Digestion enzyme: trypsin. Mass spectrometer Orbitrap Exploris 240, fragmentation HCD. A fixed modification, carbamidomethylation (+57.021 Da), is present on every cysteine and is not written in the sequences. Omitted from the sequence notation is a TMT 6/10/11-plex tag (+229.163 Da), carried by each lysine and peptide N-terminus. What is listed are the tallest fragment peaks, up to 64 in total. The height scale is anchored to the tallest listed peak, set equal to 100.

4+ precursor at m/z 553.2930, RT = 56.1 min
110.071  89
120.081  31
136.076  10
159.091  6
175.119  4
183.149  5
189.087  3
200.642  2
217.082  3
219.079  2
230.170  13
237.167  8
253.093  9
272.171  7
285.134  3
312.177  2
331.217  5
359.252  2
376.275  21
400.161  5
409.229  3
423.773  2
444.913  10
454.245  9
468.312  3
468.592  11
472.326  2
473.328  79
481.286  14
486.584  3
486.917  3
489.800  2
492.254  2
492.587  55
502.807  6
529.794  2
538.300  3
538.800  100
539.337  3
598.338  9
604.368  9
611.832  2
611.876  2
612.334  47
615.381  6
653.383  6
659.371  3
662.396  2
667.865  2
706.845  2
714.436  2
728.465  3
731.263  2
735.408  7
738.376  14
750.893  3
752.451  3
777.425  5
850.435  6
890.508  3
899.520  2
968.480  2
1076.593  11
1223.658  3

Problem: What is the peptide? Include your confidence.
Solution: RVFITDDFHDMMPK (prob. 0.99)

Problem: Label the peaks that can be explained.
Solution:
imm(H)	110.071
imm(F)	120.081
internal-TD-CO	189.087
internal-TD	217.082
intact tag	230.170
y2(2+)	237.167
internal-HD	253.093
internal-FH	285.134
y1-NH3	359.252
y1	376.275
internal-DFH	400.161
b5(2+)	423.773
b9(3+)	454.245
b2-NH3	468.312
y2	473.328
b6(2+)	481.286
b10(3+)	492.587
b7-H2O(2+)	529.794
b7(2+)	538.800
y3	604.368
b8(2+)	612.334
b3-NH3	615.381
b4-NH3	728.465
y4	735.408
b10(2+)	738.376
y5	850.435
b7	1076.593
b8	1223.658

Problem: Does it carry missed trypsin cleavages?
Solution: The enzyme failed to cut after R1, giving a count of 1.

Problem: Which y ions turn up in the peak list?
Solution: y1, y2, y3, y4 and y5.

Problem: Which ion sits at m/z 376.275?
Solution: For m/z 376.275, the assignment is y1: the last residue (K), charge 1+.

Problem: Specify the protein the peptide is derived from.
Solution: Endoplasmin (Hsp90b1, P08113), residues 415 to 428.